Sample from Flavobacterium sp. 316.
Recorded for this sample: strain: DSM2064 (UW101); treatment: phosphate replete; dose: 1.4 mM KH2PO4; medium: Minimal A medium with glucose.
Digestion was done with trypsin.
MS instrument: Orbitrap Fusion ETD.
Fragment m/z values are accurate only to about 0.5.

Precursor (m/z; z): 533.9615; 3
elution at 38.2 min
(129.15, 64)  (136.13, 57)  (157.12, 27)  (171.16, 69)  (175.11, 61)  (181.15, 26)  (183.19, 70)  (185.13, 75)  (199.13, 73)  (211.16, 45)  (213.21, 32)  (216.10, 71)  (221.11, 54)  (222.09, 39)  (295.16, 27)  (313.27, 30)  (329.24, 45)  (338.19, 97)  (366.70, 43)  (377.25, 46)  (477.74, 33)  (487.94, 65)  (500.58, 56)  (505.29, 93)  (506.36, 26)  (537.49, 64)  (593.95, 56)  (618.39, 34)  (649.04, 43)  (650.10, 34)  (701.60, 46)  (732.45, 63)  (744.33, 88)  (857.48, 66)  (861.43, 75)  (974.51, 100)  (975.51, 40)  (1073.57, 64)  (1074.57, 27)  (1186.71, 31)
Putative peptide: TPSQLVLENIKSDR
Estimated confidence: almost certain
Molecular formula: C68H118N20O24
Theoretical neutral mass: 1598.8628 Da
Precursor error: -0.1 ppm
Matched intensity: 55%
Bonds covered: 11 of 13
Protein match: Intradiol ring-cleavage dioxygenase (NU08_4037, A0A444VTF9)
Measured neutral mass: 1598.863 Da
Residues the ladder does not order: S3-Q4, S12-D13
Matched peaks:
  157.12 y1-H2O
  171.16 a2
  175.11 y1
  181.15 b2-H2O
  199.13 b2
  366.70 y6++
  377.25 y3
  487.94 y8++
  500.58 y13+++
  505.29 y4
  506.36 y4 isotope
  537.49 y9++
  593.95 y10++
  618.39 y5
  701.60 y12++
  732.45 y6
  861.43 y7
  974.51 y8
  975.51 y8 isotope
  1073.57 y9
  1074.57 y9 isotope
  1186.71 y10